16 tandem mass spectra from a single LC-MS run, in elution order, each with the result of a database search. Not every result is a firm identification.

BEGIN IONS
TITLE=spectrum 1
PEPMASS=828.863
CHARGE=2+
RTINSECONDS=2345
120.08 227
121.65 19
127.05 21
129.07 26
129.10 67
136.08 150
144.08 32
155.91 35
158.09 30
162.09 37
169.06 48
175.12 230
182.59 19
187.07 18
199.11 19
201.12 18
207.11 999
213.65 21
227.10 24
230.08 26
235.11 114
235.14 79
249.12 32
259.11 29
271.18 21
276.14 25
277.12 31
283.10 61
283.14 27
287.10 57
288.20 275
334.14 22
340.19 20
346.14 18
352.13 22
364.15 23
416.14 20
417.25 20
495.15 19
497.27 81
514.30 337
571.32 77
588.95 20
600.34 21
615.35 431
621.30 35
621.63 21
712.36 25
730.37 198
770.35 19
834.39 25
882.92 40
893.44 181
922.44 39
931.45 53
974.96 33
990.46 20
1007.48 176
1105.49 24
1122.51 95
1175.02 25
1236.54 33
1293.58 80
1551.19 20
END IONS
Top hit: SFEGNN[+0.9840]NYDTPELR, probability 99%
Ions assigned: [(120.08, "imm(F)"), (136.08, "imm(Y)"), (158.09, "y1-NH3"), (169.06, "EG-H2O internal"), (175.12, "y1"), (187.07, "EG internal"), (199.11, "TP internal"), (207.11, "a2"), (227.10, "PE internal"), (230.08, "NN[+0.9840] internal"), (235.11, "b2"), (249.12, "FE-CO internal"), (259.11, "FE-H2O internal"), (271.18, "y2-NH3"), (277.12, "FE internal"), (288.20, "y2"), (334.14, "FEG internal"), (340.19, "PEL internal"), (346.14, "b3-H2O"), (364.15, "b3"), (416.14, "EGNN[+0.9840] internal"), (417.25, "y3"), (497.27, "y4-NH3"), (514.30, "y4"), (615.35, "y5"), (712.36, "y6-H2O"), (730.37, "y6"), (893.44, "y7"), (990.46, "y8-NH3"), (1007.48, "y8"), (1105.49, "y9-NH3"), (1122.51, "y9"), (1236.54, "y10"), (1293.58, "y11")]

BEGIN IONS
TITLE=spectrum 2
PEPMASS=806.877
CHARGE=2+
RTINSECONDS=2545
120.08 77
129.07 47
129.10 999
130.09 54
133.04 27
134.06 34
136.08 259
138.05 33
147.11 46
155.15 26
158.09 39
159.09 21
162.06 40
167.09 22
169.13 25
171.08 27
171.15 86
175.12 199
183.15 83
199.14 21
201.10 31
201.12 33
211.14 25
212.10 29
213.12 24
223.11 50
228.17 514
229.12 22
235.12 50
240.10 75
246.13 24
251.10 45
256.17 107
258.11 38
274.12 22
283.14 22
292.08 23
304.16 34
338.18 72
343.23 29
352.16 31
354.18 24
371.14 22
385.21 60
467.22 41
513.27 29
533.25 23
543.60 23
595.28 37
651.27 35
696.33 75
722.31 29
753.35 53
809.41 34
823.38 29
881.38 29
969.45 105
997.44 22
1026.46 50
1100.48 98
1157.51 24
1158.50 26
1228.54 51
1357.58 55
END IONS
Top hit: [+57.0215]-VVEQMC[+57.0215]ITQYER, probability 75%; or none of these, probability 25%
Ions assigned: [(129.10, "a1"), (133.04, "imm(C(cam))"), (136.08, "imm(Y)"), (158.09, "y1-NH3"), (175.12, "y1"), (201.12, "VE-CO internal"), (228.17, "a2"), (229.12, "VE internal"), (240.10, "EQ-H2O internal"), (256.17, "b2"), (258.11, "EQ internal"), (292.08, "MC[+57.0215] internal"), (304.16, "y2"), (385.21, "b3"), (467.22, "y3"), (513.27, "b4"), (595.28, "y4"), (696.33, "y5"), (809.41, "y6"), (969.45, "y7"), (1100.48, "y8"), (1228.54, "y9"), (1357.58, "y10")]

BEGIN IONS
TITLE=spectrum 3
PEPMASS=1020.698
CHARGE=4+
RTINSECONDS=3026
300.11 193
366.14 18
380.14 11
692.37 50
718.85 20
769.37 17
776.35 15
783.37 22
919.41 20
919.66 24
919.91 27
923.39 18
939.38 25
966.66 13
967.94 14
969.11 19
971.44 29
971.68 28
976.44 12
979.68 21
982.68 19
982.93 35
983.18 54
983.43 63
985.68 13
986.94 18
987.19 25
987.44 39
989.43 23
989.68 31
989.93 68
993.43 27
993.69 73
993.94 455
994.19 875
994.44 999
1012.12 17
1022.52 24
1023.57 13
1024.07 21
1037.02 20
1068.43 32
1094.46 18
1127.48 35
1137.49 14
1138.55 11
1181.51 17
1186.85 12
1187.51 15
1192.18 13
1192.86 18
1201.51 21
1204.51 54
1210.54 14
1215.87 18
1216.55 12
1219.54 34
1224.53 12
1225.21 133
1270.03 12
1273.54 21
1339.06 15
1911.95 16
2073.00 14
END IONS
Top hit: C[+39.9949]RPPVGC[+57.0215]EELVREPGC[+57.0215]GC[+57.0215]C[+57.0215]ATC[+57.0215]ALGLGMPC[+57.0215]GVYTPR, probability 40%; or none of these, probability 60%
Ions assigned: [(300.11, "b2"), (380.14, "b3-NH3"), (692.37, "y6"), (718.85, "b12²⁺"), (783.37, "b13²⁺"), (939.38, "b8"), (1068.43, "b9"), (1181.51, "b10")]

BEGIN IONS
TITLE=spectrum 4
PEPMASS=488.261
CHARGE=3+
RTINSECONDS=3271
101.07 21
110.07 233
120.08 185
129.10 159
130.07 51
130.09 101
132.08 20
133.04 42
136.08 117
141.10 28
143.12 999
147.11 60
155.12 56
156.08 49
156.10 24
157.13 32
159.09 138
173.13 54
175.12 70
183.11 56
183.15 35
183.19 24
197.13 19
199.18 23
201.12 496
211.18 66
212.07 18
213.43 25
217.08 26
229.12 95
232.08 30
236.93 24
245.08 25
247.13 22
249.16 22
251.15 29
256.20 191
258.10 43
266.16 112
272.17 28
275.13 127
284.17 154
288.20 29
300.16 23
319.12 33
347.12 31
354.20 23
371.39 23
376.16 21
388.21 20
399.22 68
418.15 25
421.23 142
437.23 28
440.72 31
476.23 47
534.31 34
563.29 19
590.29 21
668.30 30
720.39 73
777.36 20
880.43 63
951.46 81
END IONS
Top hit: [+57.0215]-LLDIAC[+57.0215]WIHHK, probability 70%; or none of these, probability 30%
Ions assigned: [(110.07, "imm(H)"), (129.10, "y1-H2O"), (130.09, "y1-NH3"), (133.04, "imm(C(cam))"), (143.12, "a1"), (147.11, "y1"), (159.09, "imm(W)"), (201.12, "LD-CO internal"), (229.12, "LD internal"), (232.08, "AC[+57.0215] internal"), (247.13, "HH-CO internal"), (251.15, "IH internal"), (256.20, "a2"), (266.16, "y2-H2O"), (275.13, "HH internal"), (284.17, "y2"), (300.16, "DIA internal"), (319.12, "C[+57.0215]W-CO internal"), (347.12, "C[+57.0215]W internal"), (388.21, "IHH internal"), (399.22, "b3"), (418.15, "AC[+57.0215]W internal"), (421.23, "y3"), (437.23, "WIH internal"), (440.72, "y6²⁺"), (476.23, "y7²⁺"), (534.31, "y4"), (590.29, "y9²⁺"), (720.39, "y5"), (880.43, "y6"), (951.46, "y7")]

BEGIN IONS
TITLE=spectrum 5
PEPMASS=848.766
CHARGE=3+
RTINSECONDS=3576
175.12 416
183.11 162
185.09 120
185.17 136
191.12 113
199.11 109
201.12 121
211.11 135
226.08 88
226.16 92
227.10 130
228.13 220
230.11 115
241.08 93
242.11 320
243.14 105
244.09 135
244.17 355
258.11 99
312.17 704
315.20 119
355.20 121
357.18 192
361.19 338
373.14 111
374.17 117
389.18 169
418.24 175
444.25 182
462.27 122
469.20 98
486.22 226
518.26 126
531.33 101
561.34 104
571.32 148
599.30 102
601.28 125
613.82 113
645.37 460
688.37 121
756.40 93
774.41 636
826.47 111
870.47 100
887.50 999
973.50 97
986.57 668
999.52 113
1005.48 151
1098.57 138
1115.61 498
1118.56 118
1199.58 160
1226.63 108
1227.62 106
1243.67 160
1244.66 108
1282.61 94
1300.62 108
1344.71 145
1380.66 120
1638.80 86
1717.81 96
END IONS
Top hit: LNEELKVDEETQEVLENLKDR isolated at M+1, probability 85%; or none of these, probability 15%
Ions assigned: [(175.12, "y1"), (211.11, "b2-NH3"), (226.08, "NE-H2O internal"), (228.13, "b2"), (230.11, "TQ internal"), (243.14, "EL internal"), (244.09, "NE internal"), (258.11, "QE internal"), (355.20, "b6-H2O²⁺"), (357.18, "b3"), (373.14, "NEE internal"), (418.24, "y3"), (444.25, "y7²⁺"), (469.20, "b4-NH3"), (486.22, "b4"), (531.33, "y4"), (599.30, "b5"), (613.82, "y10-NH3²⁺"), (645.37, "y5"), (756.40, "y6-H2O"), (774.41, "y6"), (826.47, "b7"), (870.47, "y7-NH3"), (887.50, "y7"), (986.57, "y8"), (1115.61, "y9"), (1118.56, "b19-H2O²⁺"), (1199.58, "b10"), (1226.63, "y10-NH3"), (1243.67, "y10"), (1282.61, "b11-H2O"), (1300.62, "b11"), (1344.71, "y11"), (1638.80, "b14-H2O")]

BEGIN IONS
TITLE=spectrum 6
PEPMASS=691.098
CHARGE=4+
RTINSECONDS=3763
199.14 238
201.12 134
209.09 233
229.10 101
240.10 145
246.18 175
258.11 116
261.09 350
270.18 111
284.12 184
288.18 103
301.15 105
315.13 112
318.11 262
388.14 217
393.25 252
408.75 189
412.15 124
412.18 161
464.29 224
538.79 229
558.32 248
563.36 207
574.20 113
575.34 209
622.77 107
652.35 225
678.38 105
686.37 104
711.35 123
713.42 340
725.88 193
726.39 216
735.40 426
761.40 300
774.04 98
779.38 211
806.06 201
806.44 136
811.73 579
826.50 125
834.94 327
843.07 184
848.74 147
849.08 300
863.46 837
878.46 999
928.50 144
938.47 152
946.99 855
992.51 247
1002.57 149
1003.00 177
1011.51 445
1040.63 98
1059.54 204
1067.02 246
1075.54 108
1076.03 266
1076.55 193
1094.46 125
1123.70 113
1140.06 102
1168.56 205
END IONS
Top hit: VVEPGEQEHSFAFNIMEIQPFRR isolated at M+1, probability 99%
Ions assigned: [(199.14, "b2"), (240.10, "EQ-H2O internal"), (258.11, "EQ internal"), (261.09, "ME internal"), (284.12, "EPG internal"), (288.18, "y4²⁺"), (315.13, "GEQ internal"), (408.75, "y6²⁺"), (412.18, "PGEQ internal"), (538.79, "y8²⁺"), (558.32, "y4-NH3"), (575.34, "y4"), (652.35, "y10²⁺"), (686.37, "y5-NH3"), (725.88, "y11²⁺"), (726.39, "y11²⁺ isotope"), (761.40, "y12²⁺"), (779.38, "y19³⁺"), (811.73, "y20³⁺"), (834.94, "y13²⁺"), (878.46, "y14²⁺"), (928.50, "y7-NH3"), (938.47, "y15-NH3²⁺"), (946.99, "y15²⁺"), (1003.00, "y16-NH3²⁺"), (1011.51, "y16²⁺"), (1059.54, "y8-NH3"), (1067.02, "y17-NH3²⁺"), (1075.54, "y17²⁺"), (1076.03, "y17²⁺ isotope"), (1140.06, "y18²⁺"), (1168.56, "y19²⁺")]

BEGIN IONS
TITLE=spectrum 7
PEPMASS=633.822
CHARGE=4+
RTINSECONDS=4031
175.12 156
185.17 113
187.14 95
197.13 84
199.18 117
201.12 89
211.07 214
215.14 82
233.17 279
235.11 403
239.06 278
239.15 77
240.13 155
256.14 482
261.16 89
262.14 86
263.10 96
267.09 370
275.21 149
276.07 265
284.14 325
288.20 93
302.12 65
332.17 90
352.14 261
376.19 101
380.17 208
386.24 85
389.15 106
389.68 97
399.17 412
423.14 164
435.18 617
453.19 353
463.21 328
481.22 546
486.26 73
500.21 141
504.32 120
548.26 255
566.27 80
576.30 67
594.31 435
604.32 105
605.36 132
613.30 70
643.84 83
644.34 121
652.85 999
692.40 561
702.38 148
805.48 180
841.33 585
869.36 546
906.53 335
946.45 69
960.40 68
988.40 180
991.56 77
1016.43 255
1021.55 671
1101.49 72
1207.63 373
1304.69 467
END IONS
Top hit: M[+15.9949]HIT[-18.0106]LC[+57.0215]DFIVPWDTLSTTQKK, probability 35%; or none of these, probability 65%
Ions assigned: [(187.14, "TL-CO internal"), (197.13, "IT[-18.0106] internal"), (201.12, "LS internal"), (215.14, "TL internal"), (233.17, "FI-CO internal"), (235.11, "DF-CO internal"), (256.14, "PW-CO internal"), (261.16, "FI internal"), (263.10, "DF internal"), (267.09, "b2-H2O"), (275.21, "y2"), (276.07, "C[+57.0215]D internal"), (284.14, "PW internal"), (302.12, "WD internal"), (376.19, "DFI internal"), (380.17, "b3-H2O"), (386.24, "y3-NH3"), (389.15, "LC[+57.0215]D internal"), (399.17, "PWD internal"), (423.14, "C[+57.0215]DF internal"), (435.18, "b7²⁺"), (463.21, "b4-H2O"), (481.22, "b4"), (500.21, "PWDT internal"), (504.32, "y4"), (576.30, "b5-H2O"), (594.31, "b5"), (604.32, "y10²⁺"), (605.36, "y5"), (613.30, "PWDTL internal"), (643.84, "y11-H2O²⁺"), (644.34, "y11-H2O²⁺ isotope"), (652.85, "y11²⁺"), (692.40, "y6"), (702.38, "y12²⁺"), (805.48, "y7"), (869.36, "b7"), (906.53, "y8"), (1016.43, "b8"), (1021.55, "y9"), (1207.63, "y10"), (1304.69, "y11")]

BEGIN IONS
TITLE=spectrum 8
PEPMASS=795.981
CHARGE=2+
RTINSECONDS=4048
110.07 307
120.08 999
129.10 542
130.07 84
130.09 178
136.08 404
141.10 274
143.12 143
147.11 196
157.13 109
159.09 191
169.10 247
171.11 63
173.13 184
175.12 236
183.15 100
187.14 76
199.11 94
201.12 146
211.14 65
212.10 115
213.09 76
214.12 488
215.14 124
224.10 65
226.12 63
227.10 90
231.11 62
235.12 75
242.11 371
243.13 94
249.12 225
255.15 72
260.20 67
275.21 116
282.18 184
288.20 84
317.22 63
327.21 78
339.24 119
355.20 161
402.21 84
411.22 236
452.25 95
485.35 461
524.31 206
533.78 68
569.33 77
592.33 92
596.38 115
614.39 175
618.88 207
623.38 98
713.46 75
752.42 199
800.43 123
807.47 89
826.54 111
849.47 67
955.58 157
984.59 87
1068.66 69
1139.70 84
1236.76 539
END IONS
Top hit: [+27.9949]-NVIPALELVEPIKK, probability 80%; or none of these, probability 20%
Ions assigned: [(129.10, "y1-H2O"), (130.09, "y1-NH3"), (147.11, "y1"), (214.12, "a2"), (224.10, "b2-H2O"), (242.11, "b2"), (275.21, "y2"), (282.18, "IPA internal"), (327.21, "a3"), (339.24, "PIK internal"), (355.20, "b3"), (411.22, "PALE internal"), (452.25, "b4"), (485.35, "y4"), (524.31, "PALEL internal"), (596.38, "y5-H2O"), (614.39, "y5"), (618.88, "y11²⁺"), (623.38, "PALELV internal"), (713.46, "y6"), (826.54, "y7"), (955.58, "y8"), (1068.66, "y9"), (1139.70, "y10"), (1236.76, "y11")]

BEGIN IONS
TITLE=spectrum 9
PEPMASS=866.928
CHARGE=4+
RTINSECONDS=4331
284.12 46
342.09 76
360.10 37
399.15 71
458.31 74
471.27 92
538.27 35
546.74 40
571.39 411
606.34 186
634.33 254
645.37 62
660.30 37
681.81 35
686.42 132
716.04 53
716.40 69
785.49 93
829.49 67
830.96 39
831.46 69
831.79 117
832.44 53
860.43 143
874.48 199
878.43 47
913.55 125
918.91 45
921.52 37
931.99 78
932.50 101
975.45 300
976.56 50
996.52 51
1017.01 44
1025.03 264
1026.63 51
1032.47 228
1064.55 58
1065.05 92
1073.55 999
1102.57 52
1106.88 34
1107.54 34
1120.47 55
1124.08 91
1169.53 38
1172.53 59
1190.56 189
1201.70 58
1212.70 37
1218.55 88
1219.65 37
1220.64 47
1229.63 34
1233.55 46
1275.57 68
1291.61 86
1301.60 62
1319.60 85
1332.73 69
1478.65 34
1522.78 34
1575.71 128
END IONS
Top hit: SRLNYPEN[+0.9840]GWTPGEDSYREWIQVDLGLLR, probability 99%
Ions assigned: [(284.12, "PGE internal"), (399.15, "PEN[+0.9840]G internal"), (458.31, "y4"), (471.27, "b4"), (571.39, "y5"), (606.34, "a5"), (634.33, "b5"), (660.30, "b11²⁺"), (686.42, "y6"), (716.04, "y18³⁺"), (785.49, "y7"), (830.96, "y13²⁺"), (831.46, "y13²⁺ isotope"), (860.43, "b7"), (874.48, "y14²⁺"), (913.55, "y8"), (931.99, "y15²⁺"), (932.50, "y15²⁺ isotope"), (975.45, "b8"), (996.52, "y16²⁺"), (1025.03, "y17²⁺"), (1026.63, "y9"), (1032.47, "b9"), (1064.55, "y18-H2O²⁺"), (1065.05, "y18-NH3²⁺"), (1073.55, "y18²⁺"), (1124.08, "y19²⁺"), (1190.56, "a10"), (1212.70, "y10"), (1218.55, "b10"), (1291.61, "a11"), (1301.60, "b11-H2O"), (1319.60, "b11")]

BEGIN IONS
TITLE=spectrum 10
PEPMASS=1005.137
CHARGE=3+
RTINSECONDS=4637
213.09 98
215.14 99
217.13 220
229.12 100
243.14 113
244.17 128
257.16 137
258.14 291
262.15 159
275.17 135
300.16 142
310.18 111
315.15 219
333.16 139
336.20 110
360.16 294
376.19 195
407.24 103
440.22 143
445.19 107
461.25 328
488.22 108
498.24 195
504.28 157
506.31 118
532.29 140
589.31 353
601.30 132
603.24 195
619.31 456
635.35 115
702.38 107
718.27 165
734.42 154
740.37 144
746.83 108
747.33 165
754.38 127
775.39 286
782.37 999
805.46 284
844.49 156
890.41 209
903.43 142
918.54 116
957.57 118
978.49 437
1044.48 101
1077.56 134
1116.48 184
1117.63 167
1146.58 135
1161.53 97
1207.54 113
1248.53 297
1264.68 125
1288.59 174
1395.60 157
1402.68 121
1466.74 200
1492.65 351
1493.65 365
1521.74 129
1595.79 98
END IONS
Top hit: [+27.9949]-SFIKDYPVVSIEDPFDQDDWGAWQK, probability 85%; or none of these, probability 15%
Ions assigned: [(213.09, "DP internal"), (215.14, "IE-CO internal"), (243.14, "IE internal"), (257.16, "y2-H2O"), (258.14, "y2-NH3"), (275.17, "y2"), (315.15, "WQ internal"), (360.16, "DPF internal"), (376.19, "b3"), (440.22, "b7²⁺"), (445.19, "SIED internal"), (461.25, "y3"), (488.22, "PFDQ internal"), (504.28, "b4"), (532.29, "y4"), (589.31, "y5"), (601.30, "b5-H2O"), (603.24, "PFDQD internal"), (619.31, "b5"), (718.27, "PFDQDD internal"), (746.83, "y12²⁺"), (747.33, "y12²⁺ isotope"), (754.38, "a6"), (775.39, "y6"), (782.37, "b6"), (890.41, "y7"), (978.49, "b8"), (1077.56, "b9"), (1116.48, "y9-NH3"), (1146.58, "b10-H2O"), (1248.53, "y10"), (1395.60, "y11"), (1492.65, "y12"), (1493.65, "y12 isotope"), (1521.74, "b13")]

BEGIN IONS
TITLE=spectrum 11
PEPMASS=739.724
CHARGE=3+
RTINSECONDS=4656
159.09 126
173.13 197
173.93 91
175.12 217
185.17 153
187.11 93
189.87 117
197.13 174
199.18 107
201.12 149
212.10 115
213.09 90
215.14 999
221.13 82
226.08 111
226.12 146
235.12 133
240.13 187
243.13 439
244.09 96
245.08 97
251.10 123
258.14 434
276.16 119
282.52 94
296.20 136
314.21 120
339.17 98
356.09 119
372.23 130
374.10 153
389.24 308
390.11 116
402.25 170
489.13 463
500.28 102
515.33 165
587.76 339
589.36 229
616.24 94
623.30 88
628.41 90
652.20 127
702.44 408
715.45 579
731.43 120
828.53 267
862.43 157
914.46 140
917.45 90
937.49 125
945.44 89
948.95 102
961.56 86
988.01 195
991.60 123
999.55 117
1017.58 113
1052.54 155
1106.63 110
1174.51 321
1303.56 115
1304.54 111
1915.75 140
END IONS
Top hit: IETE[+57.0215]LRDIC[+57.0215]NDVLSLLEK, probability 20%; or IETELRD[+57.0215]IC[+57.0215]NDVLSLLEK, probability 20%; or none of these, probability 60%
The doubt is over which residue is modified.
Ions assigned under the best match: [(215.14, "a2"), (243.13, "b2"), (258.14, "y2-H2O"), (276.16, "y2"), (296.20, "LSL-H2O internal"), (314.21, "LSL internal"), (389.24, "y3"), (390.11, "C[+57.0215]ND internal"), (589.36, "y5"), (702.44, "y6"), (914.46, "b7"), (937.49, "y15²⁺"), (988.01, "y16²⁺"), (1052.54, "y17²⁺")]

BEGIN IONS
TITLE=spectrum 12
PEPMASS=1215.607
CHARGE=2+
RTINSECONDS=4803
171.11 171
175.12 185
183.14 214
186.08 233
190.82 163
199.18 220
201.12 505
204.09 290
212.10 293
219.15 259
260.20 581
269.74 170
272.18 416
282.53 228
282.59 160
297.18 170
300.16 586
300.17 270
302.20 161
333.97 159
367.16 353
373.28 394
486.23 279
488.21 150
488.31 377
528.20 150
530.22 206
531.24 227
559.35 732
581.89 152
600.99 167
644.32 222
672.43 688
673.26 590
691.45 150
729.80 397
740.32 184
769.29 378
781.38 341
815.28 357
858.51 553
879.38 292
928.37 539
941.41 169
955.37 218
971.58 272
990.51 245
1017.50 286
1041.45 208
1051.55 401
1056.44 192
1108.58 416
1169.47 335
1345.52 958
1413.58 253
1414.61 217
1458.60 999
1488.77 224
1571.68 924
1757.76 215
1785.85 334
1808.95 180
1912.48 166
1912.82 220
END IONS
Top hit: LDSNTLHC[+57.0215]DC[+57.0215]EILWLADLLK isolated at M+1, probability 99%
Ions assigned: [(201.12, "a2"), (260.20, "y2"), (272.18, "LW-CO internal"), (300.16, "LAD internal"), (300.17, "LW internal"), (373.28, "y3"), (486.23, "WLAD internal"), (488.31, "y4"), (531.24, "b5"), (559.35, "y5"), (644.32, "b6"), (672.43, "y6"), (673.26, "b11²⁺"), (729.80, "b12²⁺"), (781.38, "b7"), (858.51, "y7"), (879.38, "b14²⁺"), (941.41, "b8"), (971.58, "y8"), (1056.44, "b9"), (1345.52, "b11"), (1458.60, "b12"), (1488.77, "y12"), (1571.68, "b13"), (1757.76, "b14"), (1785.85, "y14")]

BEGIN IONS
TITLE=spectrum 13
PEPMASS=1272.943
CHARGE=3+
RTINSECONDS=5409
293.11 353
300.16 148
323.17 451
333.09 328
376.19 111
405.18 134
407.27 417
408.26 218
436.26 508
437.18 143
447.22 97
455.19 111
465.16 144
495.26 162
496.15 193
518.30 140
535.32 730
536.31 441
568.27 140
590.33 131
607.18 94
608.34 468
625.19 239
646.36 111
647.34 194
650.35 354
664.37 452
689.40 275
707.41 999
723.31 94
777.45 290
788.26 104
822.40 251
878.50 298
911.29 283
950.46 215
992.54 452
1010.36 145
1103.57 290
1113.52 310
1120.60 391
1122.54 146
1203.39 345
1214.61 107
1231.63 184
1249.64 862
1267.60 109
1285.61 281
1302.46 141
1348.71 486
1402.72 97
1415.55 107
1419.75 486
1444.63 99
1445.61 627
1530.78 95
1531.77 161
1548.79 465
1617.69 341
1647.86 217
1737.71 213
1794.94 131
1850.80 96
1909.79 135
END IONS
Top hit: ATPPQIVN[+0.9840]GDQYC[+57.0215]GDYELFVEAVEQNTLQEFLK, probability 95%
Ions assigned: [(293.11, "YE internal"), (300.16, "VEA internal"), (323.17, "PPQ internal"), (333.09, "C[+57.0215]GD internal"), (376.19, "FVE internal"), (405.18, "QEF internal"), (407.27, "y3"), (436.26, "PPQI internal"), (447.22, "FVEA internal"), (465.16, "GDYE internal"), (495.26, "b5"), (496.15, "YC[+57.0215]GD internal"), (518.30, "y4-H2O"), (535.32, "PPQIV internal"), (536.31, "y4"), (590.33, "b6-H2O"), (608.34, "b6"), (646.36, "y5-H2O"), (647.34, "y5-NH3"), (650.35, "PPQIVN[+0.9840] internal"), (664.37, "y5"), (689.40, "b7-H2O"), (707.41, "b7"), (777.45, "y6"), (878.50, "y7"), (992.54, "y8"), (1103.57, "y9-NH3"), (1120.60, "y9"), (1122.54, "b11"), (1231.63, "y10-H2O"), (1249.64, "y10"), (1267.60, "b12-H2O"), (1285.61, "b12"), (1348.71, "y11"), (1402.72, "y12-NH3"), (1419.75, "y12"), (1530.78, "y13-H2O"), (1531.77, "y13-NH3"), (1548.79, "y13"), (1617.69, "b15"), (1647.86, "y14"), (1794.94, "y15"), (1909.79, "b17")]

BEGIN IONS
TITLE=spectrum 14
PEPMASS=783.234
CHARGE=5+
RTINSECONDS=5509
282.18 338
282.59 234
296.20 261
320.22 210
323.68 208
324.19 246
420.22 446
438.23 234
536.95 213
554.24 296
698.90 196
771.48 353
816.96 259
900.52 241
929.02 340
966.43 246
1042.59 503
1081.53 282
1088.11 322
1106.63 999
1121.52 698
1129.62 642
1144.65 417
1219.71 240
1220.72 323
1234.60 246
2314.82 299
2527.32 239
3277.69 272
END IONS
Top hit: LSVVAAPPVGSIGEC[+57.0215]SVISTIQLADQVLPHLLEVDRK isolated at M+1, probability 60%; or none of these, probability 40%
Ions assigned: [(282.18, "b3-H2O"), (323.68, "y5²⁺"), (438.23, "PPVGS internal"), (816.96, "y14²⁺"), (929.02, "y16-NH3²⁺"), (1088.11, "y19²⁺"), (1106.63, "y9"), (1144.65, "y20²⁺"), (1219.71, "y10"), (1220.72, "y10 isotope")]

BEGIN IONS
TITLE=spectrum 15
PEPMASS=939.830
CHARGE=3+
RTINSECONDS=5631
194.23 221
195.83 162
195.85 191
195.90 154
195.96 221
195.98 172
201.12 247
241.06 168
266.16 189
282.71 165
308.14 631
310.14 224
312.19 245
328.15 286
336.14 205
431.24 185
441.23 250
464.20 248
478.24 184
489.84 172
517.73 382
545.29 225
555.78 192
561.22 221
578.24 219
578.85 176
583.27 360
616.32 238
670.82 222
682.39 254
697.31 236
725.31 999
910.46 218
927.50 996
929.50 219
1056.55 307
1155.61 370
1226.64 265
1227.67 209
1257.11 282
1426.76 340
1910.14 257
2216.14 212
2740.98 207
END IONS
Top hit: [+57.0215]-MFQNFPTELLLSLAVEPLTANFHK, probability 65%; or M[+57.0215]FQNFPTELLLSLAVEPLTANFHK, probability 10%; or none of these, probability 25%
The doubt is over which residue is modified.
Ions assigned under the best match: [(201.12, "LS internal"), (266.16, "y2-H2O"), (308.14, "a2"), (310.14, "PTE-H2O internal"), (312.19, "PLT internal"), (328.15, "PTE internal"), (336.14, "b2"), (431.24, "y3"), (441.23, "PTEL internal"), (464.20, "b3"), (545.29, "y4"), (561.22, "b4-NH3"), (578.24, "b4"), (616.32, "y5"), (697.31, "a5"), (725.31, "b5"), (927.50, "y8"), (1056.55, "y9"), (1155.61, "y10"), (1226.64, "y11"), (1426.76, "y13")]

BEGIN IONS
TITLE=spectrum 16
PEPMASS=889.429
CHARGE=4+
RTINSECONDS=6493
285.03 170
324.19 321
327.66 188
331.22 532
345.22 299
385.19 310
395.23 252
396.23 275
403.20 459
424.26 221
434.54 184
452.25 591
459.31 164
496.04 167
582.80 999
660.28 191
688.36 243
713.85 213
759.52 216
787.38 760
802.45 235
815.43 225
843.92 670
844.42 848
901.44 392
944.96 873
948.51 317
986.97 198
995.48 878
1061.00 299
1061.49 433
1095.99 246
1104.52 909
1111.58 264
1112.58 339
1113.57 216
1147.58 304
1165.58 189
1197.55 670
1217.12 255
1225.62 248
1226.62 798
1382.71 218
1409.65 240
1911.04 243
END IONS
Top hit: MTPFSAIGLELWSMTSDIFFDNFIIC[+57.0215]ADRR isolated at M+1, probability 90%
Ions assigned: [(331.22, "y2"), (403.20, "PFSA internal"), (452.25, "y7²⁺"), (582.80, "y9²⁺"), (660.28, "y5-NH3"), (713.85, "y11²⁺"), (787.38, "y12²⁺"), (843.92, "y13²⁺"), (844.42, "y13²⁺ isotope"), (901.44, "y14²⁺"), (944.96, "y15²⁺"), (986.97, "y16-NH3²⁺"), (995.48, "y16²⁺"), (1061.00, "y17²⁺"), (1061.49, "y17²⁺ isotope"), (1095.99, "y18-NH3²⁺"), (1104.52, "y18²⁺"), (1147.58, "y9-NH3"), (1197.55, "y19²⁺"), (1409.65, "y11-NH3")]

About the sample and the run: Organism(s): Homo sapiens. Conditioned medium collected after 48 h, concentrated and buffer-exchanged, then TCA/acetone precipitated, reduced, alkylated and trypsin digested, with C18 desalting; nanoLC C18 120-min gradient, Q Exactive HF, data-dependent top-20 HCD. The sample: strain: MDA-MB-231; material: conditioned medium (secretome); health: breast cancer; time: 48 h conditioning. Protein digestion was performed with trypsin. Instrument used: Q Exactive HF.